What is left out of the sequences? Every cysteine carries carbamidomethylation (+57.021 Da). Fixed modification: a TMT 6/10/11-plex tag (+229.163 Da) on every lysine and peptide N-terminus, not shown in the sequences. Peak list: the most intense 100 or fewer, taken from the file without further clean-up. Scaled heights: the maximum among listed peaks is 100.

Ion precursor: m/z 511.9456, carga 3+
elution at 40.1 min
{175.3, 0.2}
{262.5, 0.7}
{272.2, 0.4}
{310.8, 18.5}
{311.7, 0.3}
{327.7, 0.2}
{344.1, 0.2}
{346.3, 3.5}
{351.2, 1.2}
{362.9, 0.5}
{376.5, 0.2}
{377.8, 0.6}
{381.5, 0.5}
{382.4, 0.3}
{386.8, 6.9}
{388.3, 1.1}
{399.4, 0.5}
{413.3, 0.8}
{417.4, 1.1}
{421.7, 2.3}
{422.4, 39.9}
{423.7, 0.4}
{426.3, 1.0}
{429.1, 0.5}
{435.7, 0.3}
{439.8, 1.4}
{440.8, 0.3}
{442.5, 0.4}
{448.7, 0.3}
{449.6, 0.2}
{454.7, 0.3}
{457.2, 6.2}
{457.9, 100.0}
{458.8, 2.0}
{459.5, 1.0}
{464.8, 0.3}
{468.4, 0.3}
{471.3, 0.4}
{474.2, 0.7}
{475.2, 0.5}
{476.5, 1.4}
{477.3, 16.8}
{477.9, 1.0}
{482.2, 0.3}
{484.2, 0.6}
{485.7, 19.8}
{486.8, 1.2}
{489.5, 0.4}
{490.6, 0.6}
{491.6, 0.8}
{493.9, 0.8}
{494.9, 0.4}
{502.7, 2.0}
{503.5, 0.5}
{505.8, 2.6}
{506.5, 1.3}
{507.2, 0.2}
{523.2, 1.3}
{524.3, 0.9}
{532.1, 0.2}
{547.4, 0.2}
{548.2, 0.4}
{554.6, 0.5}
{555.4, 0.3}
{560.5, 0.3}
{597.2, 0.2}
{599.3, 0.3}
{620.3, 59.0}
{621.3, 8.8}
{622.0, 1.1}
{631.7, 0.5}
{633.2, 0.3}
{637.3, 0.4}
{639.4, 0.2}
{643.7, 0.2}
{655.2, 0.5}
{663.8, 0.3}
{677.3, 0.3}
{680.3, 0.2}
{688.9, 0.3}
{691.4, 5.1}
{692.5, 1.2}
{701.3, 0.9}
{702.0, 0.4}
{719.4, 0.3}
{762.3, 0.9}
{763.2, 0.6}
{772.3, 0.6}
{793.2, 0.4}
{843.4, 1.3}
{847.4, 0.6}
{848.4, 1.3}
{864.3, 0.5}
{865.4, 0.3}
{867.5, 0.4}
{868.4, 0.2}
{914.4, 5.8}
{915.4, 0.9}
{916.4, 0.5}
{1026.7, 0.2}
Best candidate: SPSAEAAAPPPGPR (0.90)
Modified residues: only the fixed ones; Precursor error: -0.0 ppm; Share of listed intensity explained: 72%; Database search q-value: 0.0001; Protein match: G protein-regulated inducer of neurite outgrowth 1 (Gprin1, Q3UNH4); Residues: 691-704; Protein's organism: Mus musculus; Observed mass: 1532.815 Da
Peaks accounted for: y6 2+ at 310.8, y7 2+ at 346.3, b6 2+ at 386.8, b7 2+ at 422.4, b8 2+ at 457.9, y6 at 620.3, y6 isotope at 621.3, y7 at 691.4, y7 isotope at 692.5, b8 at 914.4, b8 isotope at 915.4

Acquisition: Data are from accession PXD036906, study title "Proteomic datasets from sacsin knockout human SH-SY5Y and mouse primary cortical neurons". The sample comes from Mus musculus. The digestion used trypsin. Fragmentation was carried out by CID. The fragment scans are low resolution (about ±0.5 m/z).